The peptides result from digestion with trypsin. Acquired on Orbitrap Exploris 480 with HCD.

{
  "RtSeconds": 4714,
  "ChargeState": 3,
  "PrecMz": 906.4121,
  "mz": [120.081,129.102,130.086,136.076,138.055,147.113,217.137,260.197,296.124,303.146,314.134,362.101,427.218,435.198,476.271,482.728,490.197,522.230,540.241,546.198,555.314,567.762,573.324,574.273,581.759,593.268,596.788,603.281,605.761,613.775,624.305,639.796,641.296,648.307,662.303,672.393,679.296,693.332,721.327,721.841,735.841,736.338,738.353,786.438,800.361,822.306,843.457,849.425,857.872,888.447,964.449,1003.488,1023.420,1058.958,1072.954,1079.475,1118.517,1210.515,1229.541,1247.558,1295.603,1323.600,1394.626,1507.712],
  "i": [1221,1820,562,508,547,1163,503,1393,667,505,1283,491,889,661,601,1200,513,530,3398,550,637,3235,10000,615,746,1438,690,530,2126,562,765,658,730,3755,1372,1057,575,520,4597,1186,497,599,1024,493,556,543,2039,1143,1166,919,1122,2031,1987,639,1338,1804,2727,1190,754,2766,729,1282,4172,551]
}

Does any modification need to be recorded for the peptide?
Yep: carbamidomethylation on C15.

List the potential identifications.
YRDSAQKDDMIFEDC[+57.0215]GNVPSELK [0.99]

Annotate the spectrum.
- immonium F, 120.081
- y1-18, 129.102
- y1-17, 130.086
- immonium Y, 136.076
- y1, 147.113
- y2, 260.197
- internal-PSE-18, 296.124
- b2-17, 303.146
- internal-PSE, 314.134
- internal-DDM, 362.101
- internal-PSEL, 427.218
- b3, 435.198
- y4, 476.271
- b8(2+), 482.728
- internal-KDDM, 490.197
- b4, 522.230
- b9(2+), 540.241
- y5-18, 555.314
- y5, 573.324
- b5, 593.268
- b10(2+), 605.761
- b11(2+), 662.303
- y6, 672.393
- a6, 693.332
- b6, 721.327
- b12(2+), 735.841
- b12(2+) 13C, 736.338
- y7, 786.438
- b13(2+), 800.361
- y8, 843.457
- b7, 849.425
- b14(2+), 857.872
- b8, 964.449
- y9, 1003.488
- b17(2+), 1023.420
- b18(2+), 1072.954
- b9, 1079.475
- y10, 1118.517
- b10, 1210.515
- y11, 1247.558
- a11, 1295.603
- b11, 1323.600
- y12, 1394.626
- y13, 1507.712

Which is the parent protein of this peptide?
Sodium/potassium-transporting ATPase subunit beta (ATP1B1, G3MWR4), residues 112 to 134.

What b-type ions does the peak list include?
b3, b4, b5, b6, b7, b8, b9, b10, b11, b12, b13, b14, b17 and b18.

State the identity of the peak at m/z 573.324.
The ion y5 accounts for m/z 573.324: the last 5 residues (PSELK), charge 1+.

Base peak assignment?
The signal at m/z 573.324 is annotated y5: the last 5 residues (PSELK), charge 1+.